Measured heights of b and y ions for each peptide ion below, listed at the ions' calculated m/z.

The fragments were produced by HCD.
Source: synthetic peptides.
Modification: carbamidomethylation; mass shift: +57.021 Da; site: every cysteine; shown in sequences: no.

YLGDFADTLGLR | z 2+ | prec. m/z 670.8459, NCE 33
175.119 / 0.06 y1
277.155 / 0.24 b2
288.203 / 0.01 y2
334.176 / 0.05 b3
345.224 / 0.07 y3
446.748 / 0.01 y8^2
449.203 / 0.06 b4
458.309 / 0.04 y4
559.356 / 0.21 y5
589.314 / 0.01 y11^2
596.271 / 0.01 b5
667.309 / 0.01 b6
674.383 / 0.17 y6
745.420 / 0.27 y7
782.336 / 0.01 b7
892.489 / 0.28 y8
1007.516 / 0.11 y9
1064.537 / 1.00 y10
1177.621 / 0.08 y11

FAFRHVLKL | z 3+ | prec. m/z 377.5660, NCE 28
132.102 / 0.18 y1
219.113 / 0.17 b2
236.678 / 0.01 y4^2
260.197 / 0.72 y2
305.208 / 0.03 y5^2
330.174 / 0.12 b5^2
373.281 / 0.16 y3
379.708 / 0.17 b6^2
383.258 / 0.04 y6^2
456.793 / 0.56 y7^2
472.349 / 0.07 y4
492.311 / 1.00 y8^2
500.298 / 0.06 b8^2
522.282 / 0.11 b4
609.408 / 0.05 y5
659.341 / 0.27 b5
758.410 / 0.19 b6
765.509 / 0.03 y6
871.494 / 0.18 b7

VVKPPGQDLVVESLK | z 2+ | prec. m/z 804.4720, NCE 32
147.113 / 0.05 y1
199.144 / 0.03 b2
260.197 / 0.02 y2
327.239 / 0.01 b3
347.229 / 0.05 y3
424.292 / 0.03 b4
476.271 / 0.03 y4
575.340 / 0.03 y5
592.830 / 0.12 y11^2
641.356 / 1.00 y12^2
674.408 / 0.02 y6
705.404 / 0.16 y13^2
787.492 / 0.04 y7
821.452 / 0.01 b8
902.519 / 0.02 y8
934.536 / 0.01 b9
1030.578 / 0.01 y9
1033.604 / 0.01 b10
1087.599 / 0.05 y10
1184.652 / 0.15 y11
1261.715 / 0.01 b12
1281.705 / 0.38 y12
1348.747 / 0.01 b13
1409.800 / 0.02 y13

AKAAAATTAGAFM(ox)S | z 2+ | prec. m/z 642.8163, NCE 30
106.050 / 0.02 y1
200.139 / 0.18 b2
253.085 / 1.00 y2
271.176 / 0.09 b3
342.214 / 0.16 b4
400.154 / 0.42 y3
407.725 / 0.08 b10^2
413.251 / 0.22 b5
443.243 / 0.13 b11^2
471.191 / 0.04 y4
484.288 / 0.21 b6
516.777 / 0.09 b12^2
528.212 / 0.10 y5
585.336 / 0.12 b7
590.295 / 0.04 b13^2
599.249 / 0.09 y6
686.383 / 0.10 b8
700.297 / 0.08 y7
757.420 / 0.14 b9
801.345 / 0.04 y8
814.442 / 0.18 b10
872.382 / 0.03 y9
885.479 / 0.64 b11
943.419 / 0.01 y10
1032.547 / 0.43 b12
1085.493 / 0.01 y12

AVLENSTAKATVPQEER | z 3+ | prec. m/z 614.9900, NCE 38
171.113 / 0.31 b2
175.119 / 0.17 y1
284.197 / 0.05 b3
304.162 / 0.20 y2
329.661 / 0.19 y5^2
413.239 / 0.01 b4
433.204 / 0.07 y3
529.285 / 0.06 y9^2
561.263 / 0.12 y4
615.328 / 0.09 y11^2
658.315 / 1.00 y5
658.844 / 0.03 y12^2
715.865 / 0.06 y13^2
757.384 / 0.15 y6
780.387 / 0.08 y14^2
786.399 / 0.02 b8
836.929 / 0.08 y15^2
858.432 / 0.35 y7
929.469 / 0.52 y8
1057.564 / 0.25 y9
1128.601 / 0.13 y10
1229.648 / 0.07 y11
1316.680 / 0.04 y12

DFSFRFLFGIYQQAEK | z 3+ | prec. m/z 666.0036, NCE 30
147.113 / 0.17 y1
263.103 / 0.15 b2
475.251 / 0.11 y4
603.310 / 0.35 y5
766.373 / 0.97 y6
800.373 / 0.25 b6
823.938 / 0.16 y13^2
867.454 / 1.00 y14^2
913.457 / 0.44 b7
936.479 / 0.51 y8
1083.547 / 0.18 y9
1117.547 / 0.57 b9

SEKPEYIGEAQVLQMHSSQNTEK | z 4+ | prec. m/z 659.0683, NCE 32
147.113 / 0.11 y1
173.092 / 0.03 b3^2
217.082 / 0.10 b2
276.155 / 0.08 y2
286.140 / 0.02 b5^2
353.672 / 0.09 y6^2
367.671 / 0.07 b6^2
377.203 / 0.09 y3
452.724 / 0.03 b8^2
465.717 / 0.09 y8^2
491.246 / 0.11 y4
517.245 / 0.07 b9^2
531.238 / 0.11 y9^2
571.272 / 0.16 b5
595.267 / 0.12 y10^2
619.305 / 0.06 y5
643.312 / 0.05 b17^3
651.809 / 0.61 y11^2
666.328 / 0.02 b12^2
701.343 / 0.50 y12^2
706.337 / 0.23 y6
734.336 / 1.00 b6
765.372 / 0.19 y13^2
793.369 / 0.39 y7
800.891 / 0.36 y14^2
806.397 / 0.04 y21^3
847.420 / 0.23 b7
849.411 / 0.03 y22^3
865.412 / 0.09 y15^2
893.923 / 0.40 y16^2
904.441 / 0.19 b8
930.428 / 0.40 y8
950.465 / 0.05 y17^2
1033.484 / 0.15 b9
1061.468 / 0.33 y9
1104.521 / 0.04 b10
1189.527 / 0.20 y10
1232.579 / 0.03 b11
1302.611 / 0.20 y11
1401.679 / 0.06 y12